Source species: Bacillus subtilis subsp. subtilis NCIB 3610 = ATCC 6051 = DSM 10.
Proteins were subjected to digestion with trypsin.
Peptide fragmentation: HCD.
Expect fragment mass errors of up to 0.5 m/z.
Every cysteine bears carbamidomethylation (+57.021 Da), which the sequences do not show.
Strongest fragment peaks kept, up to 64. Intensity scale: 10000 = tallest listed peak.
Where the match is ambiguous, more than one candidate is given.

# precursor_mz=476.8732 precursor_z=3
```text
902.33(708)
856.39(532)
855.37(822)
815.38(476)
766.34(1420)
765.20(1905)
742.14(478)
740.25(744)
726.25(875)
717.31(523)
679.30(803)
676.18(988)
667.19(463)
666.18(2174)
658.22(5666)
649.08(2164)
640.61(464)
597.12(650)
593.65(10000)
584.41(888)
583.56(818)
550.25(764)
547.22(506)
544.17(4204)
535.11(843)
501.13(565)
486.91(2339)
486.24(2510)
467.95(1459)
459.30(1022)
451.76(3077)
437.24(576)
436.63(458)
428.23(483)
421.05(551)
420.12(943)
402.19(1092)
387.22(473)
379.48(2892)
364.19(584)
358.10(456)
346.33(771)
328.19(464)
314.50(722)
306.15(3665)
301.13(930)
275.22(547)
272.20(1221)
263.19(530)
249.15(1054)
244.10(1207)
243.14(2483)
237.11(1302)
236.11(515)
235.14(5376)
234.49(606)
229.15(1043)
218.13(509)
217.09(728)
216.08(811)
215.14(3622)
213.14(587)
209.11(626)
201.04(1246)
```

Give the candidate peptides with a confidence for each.
DFTYHVMNDMR
Probability: 99%

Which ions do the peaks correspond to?
306.15 (y2); 535.11 (y4); 666.18 (y5); 765.20 (y6); 902.33 (y7); 451.76 (y7^2); 583.56 (y9^2); 263.19 (b2); 364.19 (b3); 235.14 (a2); 667.19 (y5 isotope)

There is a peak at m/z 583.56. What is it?
m/z 583.56 is due to y9^2, that is, the last 9 residues (TYHVMNDMR), charge 2+.

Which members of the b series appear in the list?
b2 and b3.

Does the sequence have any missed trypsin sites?
None.

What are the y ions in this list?
y2, y4, y5, y6, y7 and y9.